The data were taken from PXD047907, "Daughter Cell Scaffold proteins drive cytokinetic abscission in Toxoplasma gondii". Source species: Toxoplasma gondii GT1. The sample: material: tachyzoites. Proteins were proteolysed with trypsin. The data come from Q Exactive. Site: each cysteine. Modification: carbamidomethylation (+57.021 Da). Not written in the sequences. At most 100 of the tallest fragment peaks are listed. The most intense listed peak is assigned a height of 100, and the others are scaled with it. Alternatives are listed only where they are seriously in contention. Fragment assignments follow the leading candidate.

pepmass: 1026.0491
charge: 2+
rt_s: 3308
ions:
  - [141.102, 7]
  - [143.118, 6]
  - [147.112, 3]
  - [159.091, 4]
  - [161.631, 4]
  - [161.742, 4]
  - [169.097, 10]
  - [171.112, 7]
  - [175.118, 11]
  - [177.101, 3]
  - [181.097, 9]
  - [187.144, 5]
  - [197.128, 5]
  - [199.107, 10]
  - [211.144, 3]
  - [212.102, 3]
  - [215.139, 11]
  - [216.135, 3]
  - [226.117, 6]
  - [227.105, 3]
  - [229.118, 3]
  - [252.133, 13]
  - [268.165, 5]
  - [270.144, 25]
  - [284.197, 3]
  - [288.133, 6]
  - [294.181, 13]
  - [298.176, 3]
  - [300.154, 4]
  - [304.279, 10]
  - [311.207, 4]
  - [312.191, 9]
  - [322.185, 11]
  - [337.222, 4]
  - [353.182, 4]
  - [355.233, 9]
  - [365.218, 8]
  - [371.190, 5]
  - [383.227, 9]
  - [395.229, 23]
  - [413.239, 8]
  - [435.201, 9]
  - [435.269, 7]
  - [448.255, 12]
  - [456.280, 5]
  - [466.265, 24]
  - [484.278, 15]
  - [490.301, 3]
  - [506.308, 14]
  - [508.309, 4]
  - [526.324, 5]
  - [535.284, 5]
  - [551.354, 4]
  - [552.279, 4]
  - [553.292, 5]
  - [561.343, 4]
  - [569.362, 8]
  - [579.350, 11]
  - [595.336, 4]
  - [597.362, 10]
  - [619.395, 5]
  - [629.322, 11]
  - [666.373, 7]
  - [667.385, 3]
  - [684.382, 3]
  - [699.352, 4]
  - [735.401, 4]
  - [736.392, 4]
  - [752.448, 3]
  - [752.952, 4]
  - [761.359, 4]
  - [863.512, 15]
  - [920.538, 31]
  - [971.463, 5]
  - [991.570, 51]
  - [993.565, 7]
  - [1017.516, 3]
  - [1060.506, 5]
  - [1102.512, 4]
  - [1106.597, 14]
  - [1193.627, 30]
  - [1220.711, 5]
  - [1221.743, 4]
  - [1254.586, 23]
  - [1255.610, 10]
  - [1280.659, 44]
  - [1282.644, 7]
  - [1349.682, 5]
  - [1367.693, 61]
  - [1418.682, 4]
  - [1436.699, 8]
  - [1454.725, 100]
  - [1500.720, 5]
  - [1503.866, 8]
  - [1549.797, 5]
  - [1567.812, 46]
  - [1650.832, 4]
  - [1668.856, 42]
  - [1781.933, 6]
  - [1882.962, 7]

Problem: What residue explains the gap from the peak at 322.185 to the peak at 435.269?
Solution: The peaks are 113.084 apart, matching leucine or isoleucine (L/I) with residue mass 113.084.

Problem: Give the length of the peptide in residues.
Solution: 20 amino acid residues.

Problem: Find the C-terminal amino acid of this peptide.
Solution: Arginine (R).

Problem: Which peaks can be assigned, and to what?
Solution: 1454.725: y14, 1367.693: y13, 991.570: y9, 1567.812: y15, 1280.659: y12, 1668.856: y16, 920.538: y8, 1193.627: y11, 270.144: b3, 466.265: b5-H2O, 863.512: y7, 484.278: b5, 1106.597: y10, 506.308: y4, 294.181: internal PTL-H2O, 252.133: b3-H2O, 215.139: internal TL, 175.118: y1, 322.185: y2, 579.350: b6-H2O, 597.362: b6, 169.097: b2, 199.107: internal PT, 355.233: a4, 181.097: internal PT-H2O, 312.191: internal PTL, 383.227: b4, 413.239: internal PTLT, 1436.699: y14-H2O, 365.218: b4-H2O, 569.362: a6, 141.102: a2, 666.373: b7-H2O, 435.269: y3, 171.112: internal PT-CO, 1882.962: y18, 1781.933: y17, 226.117: internal AGP, 1060.506: b11, 1549.797: y15-H2O, 187.144: internal TL-CO, 456.280: a5, 197.128: internal TL-H2O, 1349.682: y13-H2O, 526.324: internal PTLTL, 619.395: y5, 1650.832: y16-H2O, 1017.516: p-NH3++, 684.382: b7

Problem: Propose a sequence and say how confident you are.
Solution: APTLTLSSSSDAGPFLAIFR
Conf.: near certain, 99%

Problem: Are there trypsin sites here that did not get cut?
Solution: No missed cleavages.

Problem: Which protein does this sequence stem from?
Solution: Phosphatidylethanolamine-binding protein (TGGT1_290300, S7W4D5), residues 233 to 252.

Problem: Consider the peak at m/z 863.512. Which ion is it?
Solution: The ion y7 gives the peak at m/z 863.512; it corresponds to the last 7 residues (PFLAIFR), charge 1+.

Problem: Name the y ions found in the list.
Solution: y1, y2, y3, y4, y5, y7, y8, y9, y10, y11, y12, y13, y14, y15, y16, y17 and y18.